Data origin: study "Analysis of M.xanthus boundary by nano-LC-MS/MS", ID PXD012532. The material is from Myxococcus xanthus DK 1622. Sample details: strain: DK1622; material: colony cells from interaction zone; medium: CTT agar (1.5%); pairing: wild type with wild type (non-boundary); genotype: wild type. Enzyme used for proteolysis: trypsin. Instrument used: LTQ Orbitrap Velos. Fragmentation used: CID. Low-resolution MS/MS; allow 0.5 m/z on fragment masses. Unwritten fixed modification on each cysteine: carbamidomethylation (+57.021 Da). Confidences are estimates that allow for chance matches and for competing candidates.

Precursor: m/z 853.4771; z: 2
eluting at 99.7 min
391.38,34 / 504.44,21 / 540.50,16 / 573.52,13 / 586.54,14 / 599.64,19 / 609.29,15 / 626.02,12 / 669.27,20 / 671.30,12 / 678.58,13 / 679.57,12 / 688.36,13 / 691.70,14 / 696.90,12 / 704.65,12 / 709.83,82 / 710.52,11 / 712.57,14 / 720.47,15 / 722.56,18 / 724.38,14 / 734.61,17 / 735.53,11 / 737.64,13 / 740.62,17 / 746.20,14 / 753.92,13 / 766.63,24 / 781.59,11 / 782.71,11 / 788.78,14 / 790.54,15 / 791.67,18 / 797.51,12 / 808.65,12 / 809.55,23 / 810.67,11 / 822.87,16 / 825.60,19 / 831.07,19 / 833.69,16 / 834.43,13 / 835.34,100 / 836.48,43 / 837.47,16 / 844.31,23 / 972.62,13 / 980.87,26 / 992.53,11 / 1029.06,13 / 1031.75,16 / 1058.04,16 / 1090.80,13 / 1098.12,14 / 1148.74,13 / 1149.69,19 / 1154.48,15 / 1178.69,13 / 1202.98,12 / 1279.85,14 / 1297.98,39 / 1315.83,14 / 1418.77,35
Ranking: {"SSLPLDLFVETIPFK": "99%"}
Molecular formula: C82H128N16O23; Explained intensity: 28%; Bond coverage: 7 of 14; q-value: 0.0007; Protein match: Transglycosylase SLT domain protein (MXAN_4034, Q1D560); Location: 654-668; Protein's organism: Myxococcus xanthus; Neutral mass: 1704.940 Da; Order not fixed by the main ion series: P4-L7, E10-T11, P13-K15
Fragment assignments:
391.38,34 (y(3)) / 504.44,21 (y(4)) / 540.50,16 (unknown) / 573.52,13 (unknown) / 586.54,14 (unknown) / 599.64,19 (unknown) / 609.29,15 (unknown) / 626.02,12 (unknown) / 669.27,20 (unknown) / 671.30,12 (unknown) / 678.58,13 (unknown) / 679.57,12 (unknown) / 688.36,13 (unknown) / 691.70,14 (unknown) / 696.90,12 (unknown) / 704.65,12 (unknown) / 709.83,82 (y(12)++) / 710.52,11 (unknown) / 712.57,14 (unknown) / 720.47,15 (unknown) / 722.56,18 (unknown) / 724.38,14 (unknown) / 734.61,17 (y(6)) / 735.53,11 (unknown) / 737.64,13 (unknown) / 740.62,17 (unknown) / 746.20,14 (unknown) / 753.92,13 (unknown) / 766.63,24 (y(13)++) / 781.59,11 (unknown) / 782.71,11 (unknown) / 788.78,14 (unknown) / 790.54,15 (unknown) / 791.67,18 (unknown) / 797.51,12 (unknown) / 808.65,12 (unknown) / 809.55,23 (unknown) / 810.67,11 (unknown) / 822.87,16 (unknown) / 825.60,19 (unknown) / 831.07,19 (unknown) / 833.69,16 (y(7)) / 834.43,13 (unknown) / 835.34,100 (unknown) / 836.48,43 (unknown) / 837.47,16 (unknown) / 844.31,23 (unknown) / 972.62,13 (b(9)) / 980.87,26 (y(8)) / 992.53,11 (unknown) / 1029.06,13 (unknown) / 1031.75,16 (unknown) / 1058.04,16 (unknown) / 1090.80,13 (unknown) / 1098.12,14 (unknown) / 1148.74,13 (unknown) / 1149.69,19 (unknown) / 1154.48,15 (unknown) / 1178.69,13 (unknown) / 1202.98,12 (b(11)) / 1279.85,14 (unknown) / 1297.98,39 (b(12)-H2O) / 1315.83,14 (b(12)) / 1418.77,35 (y(12))